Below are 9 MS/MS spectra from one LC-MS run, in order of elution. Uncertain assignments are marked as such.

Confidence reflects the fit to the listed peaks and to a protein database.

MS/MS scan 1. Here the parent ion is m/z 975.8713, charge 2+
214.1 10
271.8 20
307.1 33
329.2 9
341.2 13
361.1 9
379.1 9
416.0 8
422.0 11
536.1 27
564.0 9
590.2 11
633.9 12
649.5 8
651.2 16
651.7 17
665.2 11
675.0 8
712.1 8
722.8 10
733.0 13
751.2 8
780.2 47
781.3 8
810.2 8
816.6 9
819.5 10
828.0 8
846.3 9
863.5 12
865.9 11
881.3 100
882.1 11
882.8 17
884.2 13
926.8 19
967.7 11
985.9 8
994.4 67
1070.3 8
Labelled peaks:
307.1 → y2 +C(cam)K
536.1 → y4 +NN(deam)
651.2 → y5 +D
780.2 → y6 +E
881.3 → y7 +T
994.4 → y8 +L
722.8 → y12++
751.2 → y13++ +G
665.2 → b7
1070.3 → b10 +YEL
865.9 → y15-H2O++
590.2 → b6-H2O
810.2 → b8-H2O
781.3 → y6 isotope
882.1 → y7 isotope
Proposed peptides:
#1 DSSC(cam)GTGYELTEDNN(deam)C(cam)K (0.85)
#2 DSSC(cam)GTGYELTEDN(deam)NC(cam)K (0.10)
The fragments leave the site open.
Mods: carbamidomethylation on C4, deamidation on N15 and carbamidomethylation on C16 | Protein's organism: Mus musculus | Precursor neutral mass: 1949.728 Da

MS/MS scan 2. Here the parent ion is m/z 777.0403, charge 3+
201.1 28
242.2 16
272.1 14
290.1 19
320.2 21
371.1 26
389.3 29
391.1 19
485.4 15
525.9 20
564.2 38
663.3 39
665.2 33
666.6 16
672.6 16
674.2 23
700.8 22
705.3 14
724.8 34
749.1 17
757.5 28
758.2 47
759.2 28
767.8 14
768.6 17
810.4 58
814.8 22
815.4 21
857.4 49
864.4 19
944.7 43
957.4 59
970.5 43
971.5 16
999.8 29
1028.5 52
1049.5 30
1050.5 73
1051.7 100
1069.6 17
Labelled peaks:
758.2 → y8
857.4 → y9 +V
970.5 → y10 +L
1069.6 → y11 +V
700.8 → y14++ +N(deam)QS
757.5 → y15++ +N
814.8 → y16++ +D
864.4 → y17++ +V
944.7 → y18++ +C(cam)
672.6 → y19+++ +Q
201.1 → b2 +EA
759.2 → y8 isotope
971.5 → y10 isotope
Proposed peptides:
#1 EAIQC(cam)VDNN(deam)QSVLVSAHTSAGK (0.50)
#2 EAIQC(cam)VDN(deam)NQSVLVSAHTSAGK (0.30)
#3 EAIQC(cam)VDNNQ(deam)SVLVSAHTSAGK (0.05)
The fragments leave the site open.
Precursor neutral mass: 2328.099 Da

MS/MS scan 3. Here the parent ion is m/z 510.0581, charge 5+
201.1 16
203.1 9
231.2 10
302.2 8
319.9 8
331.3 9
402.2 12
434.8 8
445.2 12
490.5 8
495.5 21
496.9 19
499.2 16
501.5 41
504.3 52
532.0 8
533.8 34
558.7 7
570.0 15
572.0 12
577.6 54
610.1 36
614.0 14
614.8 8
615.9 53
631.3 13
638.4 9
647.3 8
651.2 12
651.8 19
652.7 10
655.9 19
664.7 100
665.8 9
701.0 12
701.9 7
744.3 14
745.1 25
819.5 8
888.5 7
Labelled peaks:
402.2 → y4
638.4 → y6 +HV
319.9 → y6++
888.5 → y8 +HL
570.0 → y10++ +HI
701.0 → y12++ +VY
744.3 → y13++ +S
496.9 → y13+++
558.7 → y15+++ +GQ
577.6 → y16+++ +G
615.9 → y17+++ +D
231.2 → b2 +MV
445.2 → b4 +VN(deam)
631.3 → b6 +EG
203.1 → a2
302.2 → a3
501.5 → y9++ or y5
Proposed peptides:
#1 MVVN(deam)EGADGGQSVYHIHLHVLGGR (0.95)
Mods: deamidation on N4 | Protein's organism: Mus musculus | Precursor neutral mass: 2545.254 Da

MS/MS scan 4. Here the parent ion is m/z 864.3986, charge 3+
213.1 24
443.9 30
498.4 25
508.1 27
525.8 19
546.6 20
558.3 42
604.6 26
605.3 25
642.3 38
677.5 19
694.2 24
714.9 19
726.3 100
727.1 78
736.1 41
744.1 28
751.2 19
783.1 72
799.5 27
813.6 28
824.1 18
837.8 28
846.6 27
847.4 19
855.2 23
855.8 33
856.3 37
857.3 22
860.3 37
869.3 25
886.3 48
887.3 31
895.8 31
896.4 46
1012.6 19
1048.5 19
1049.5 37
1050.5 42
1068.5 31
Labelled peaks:
558.3 → y5
726.3 → y7 +PA
886.3 → y8 +C(cam)
443.9 → y8++
1049.5 → y9 +Y
498.4 → b4
799.5 → b7 +GDE
856.3 → b8 +G
1068.5 → b10 +PN(deam)
642.3 → b13++ +TGG
736.1 → b15++ +MG
1050.5 → b10-H2O
605.3 → b12-NH3++ or b12-H2O++
857.3 → b8 isotope
887.3 → y8 isotope
Proposed peptides:
#1 RLLDGDEGPN(deam)TGGMGAYC(cam)PAPQVSK (0.80)
Precursor neutral mass: 2590.174 Da

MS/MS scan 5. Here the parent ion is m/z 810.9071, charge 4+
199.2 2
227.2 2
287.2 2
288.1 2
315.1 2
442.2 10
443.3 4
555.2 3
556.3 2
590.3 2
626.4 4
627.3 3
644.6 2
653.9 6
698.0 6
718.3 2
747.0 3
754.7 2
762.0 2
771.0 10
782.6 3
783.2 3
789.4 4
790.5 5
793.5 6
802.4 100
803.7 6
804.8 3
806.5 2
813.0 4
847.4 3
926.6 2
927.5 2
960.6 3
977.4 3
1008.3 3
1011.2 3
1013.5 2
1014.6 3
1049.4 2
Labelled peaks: -
Proposed peptides: no peptide assigned
Precursor neutral mass: 3239.599 Da

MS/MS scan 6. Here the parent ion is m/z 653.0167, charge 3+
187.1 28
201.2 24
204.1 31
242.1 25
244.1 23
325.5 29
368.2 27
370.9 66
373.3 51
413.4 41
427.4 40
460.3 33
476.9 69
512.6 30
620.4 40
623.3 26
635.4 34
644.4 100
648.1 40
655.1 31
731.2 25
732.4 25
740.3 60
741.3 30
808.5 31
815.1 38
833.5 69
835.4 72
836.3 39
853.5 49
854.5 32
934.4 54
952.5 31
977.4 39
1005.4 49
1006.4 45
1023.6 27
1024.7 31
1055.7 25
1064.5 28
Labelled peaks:
204.1 → y2 +GK
620.4 → y6
835.4 → y8 +SQ
934.4 → y9 +V
1005.4 → y10 +A
740.3 → b6
370.9 → b6++
853.5 → b7 +I
427.4 → b7++
952.5 → b8 +V
476.9 → b8++
1023.6 → b9 +A
512.6 → b9++
187.1 → y2-NH3
731.2 → y7-NH3
741.3 → b6 isotope
836.3 → y8 isotope
854.5 → b7 isotope
Proposed peptides:
#1 VRPLNC(cam)IVAVSQN(deam)MGIGK (0.80)
Precursor neutral mass: 1956.028 Da

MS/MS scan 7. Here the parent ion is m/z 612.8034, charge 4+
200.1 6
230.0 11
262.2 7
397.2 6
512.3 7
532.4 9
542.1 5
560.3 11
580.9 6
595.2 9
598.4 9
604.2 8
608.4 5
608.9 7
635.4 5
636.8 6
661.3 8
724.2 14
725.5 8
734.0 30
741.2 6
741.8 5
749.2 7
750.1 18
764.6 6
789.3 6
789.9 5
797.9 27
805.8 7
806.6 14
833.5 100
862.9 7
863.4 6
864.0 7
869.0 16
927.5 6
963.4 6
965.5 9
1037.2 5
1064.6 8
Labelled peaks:
397.2 → y3 +YSK
512.3 → y4 +D
724.2 → y6 +LV
750.1 → y13++
963.4 → y17++
1037.2 → y18++ +F
262.2 → b2 +FN
1064.6 → b9
862.9 → b15++
806.6 → y14++ or b14++
Proposed peptides:
#1 FNNFSLNLNTN(deam)HGHILVDYSK (0.40)
#2 FNNFSLN(deam)LNTNHGHILVDYSK (0.20)
#3 FNNFSLNLN(deam)TNHGHILVDYSK (0.20)
The fragments leave the site open.
Precursor neutral mass: 2447.184 Da

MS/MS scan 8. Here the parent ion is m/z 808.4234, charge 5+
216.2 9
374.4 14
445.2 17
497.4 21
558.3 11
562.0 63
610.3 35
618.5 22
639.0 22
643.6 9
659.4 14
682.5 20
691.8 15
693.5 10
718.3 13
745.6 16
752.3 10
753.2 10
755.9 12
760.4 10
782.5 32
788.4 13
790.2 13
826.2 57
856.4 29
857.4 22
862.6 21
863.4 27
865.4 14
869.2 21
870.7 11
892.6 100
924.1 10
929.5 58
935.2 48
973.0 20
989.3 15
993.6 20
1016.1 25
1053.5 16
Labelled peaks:
856.4 → y8
989.3 → y18++
745.6 → y20+++ +EQ
788.4 → y21+++ +Q
826.2 → y22+++ +I
892.6 → y24+++ +AQ
935.2 → y25+++ +Q(deam)
973.0 → y26+++ +L
1016.1 → y27+++ +E
752.3 → b6
865.4 → b7 +I
993.6 → b8 +Q
497.4 → b8++
562.0 → b9++ +E
618.5 → b10++ +L
718.3 → b12++ +Q(deam)A
782.5 → b13++ +Q
1053.5 → y19++ or y10-H2O
Proposed peptides:
#1 KLHDEEIQELQ(deam)AQIQEQHVQIDVDVSKPDLTAALR (0.35)
#2 KLHDEEIQELQAQ(deam)IQEQHVQIDVDVSKPDLTAALR (0.15)
#3 KLHDEEIQELQAQIQEQHVQIDVDVSKPDLTAALR(cit) (0.10)
#4 KLHDEEIQELQAQIQEQ(deam)HVQIDVDVSKPDLTAALR (0.10)
The fragments leave the site open.
Precursor neutral mass: 4037.081 Da

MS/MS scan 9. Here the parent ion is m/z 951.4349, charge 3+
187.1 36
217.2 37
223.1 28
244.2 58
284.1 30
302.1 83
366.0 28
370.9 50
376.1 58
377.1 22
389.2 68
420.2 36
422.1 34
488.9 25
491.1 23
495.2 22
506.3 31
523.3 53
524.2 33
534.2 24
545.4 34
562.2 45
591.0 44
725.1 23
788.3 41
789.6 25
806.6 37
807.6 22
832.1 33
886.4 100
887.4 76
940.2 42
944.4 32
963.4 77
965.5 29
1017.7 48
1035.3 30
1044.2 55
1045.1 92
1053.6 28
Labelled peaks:
422.1 → y3 +C(cam)DK
523.3 → y4 +T
944.4 → y17++
965.5 → b10
1035.3 → b21++
Proposed peptides:
#1 HTGPGLLSMANSGPNTN(deam)GSQFFLTC(cam)DK (0.30)
#2 HTGPGLLSMANSGPN(deam)TNGSQFFLTC(cam)DK (0.05)
The fragments leave the site open.
Precursor neutral mass: 2851.283 Da

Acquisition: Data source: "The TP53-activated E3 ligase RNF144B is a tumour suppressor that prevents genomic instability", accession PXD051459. Species of origin: Mus musculus. The study asks which proteins the TP53 target E3 ubiquitin ligase RNF144B controls during suppression of transformation. Oncogene-expressing (E1A and HRas G12V) mouse embryonic fibroblasts carrying a control shRNA against Renilla luciferase or an shRNA against Rnf144b were compared by label-free steady-state proteomics in three biological replicates each. GFP-sorted MEFs lysed in 6 M urea/200 mM ammonium bicarbonate, sonicated, digested with trypsin and Lys-C; 2 µg analysed label-free by LC-MS/MS with a 90 min gradient on an Orbitrap Eclipse; Proteome Discoverer/Mascot search. The sample: material: oncogene-expressing (E1A, HRas G12V) mouse embryonic fibroblasts; genotype: Rnf144b knockdown (shRNA); medium: DMEM with 10% FBS. The digesting enzyme was trypsin. Fragmentation: HCD; instrument: Orbitrap Eclipse. MS2 resolution: low (0.5 m/z tolerance).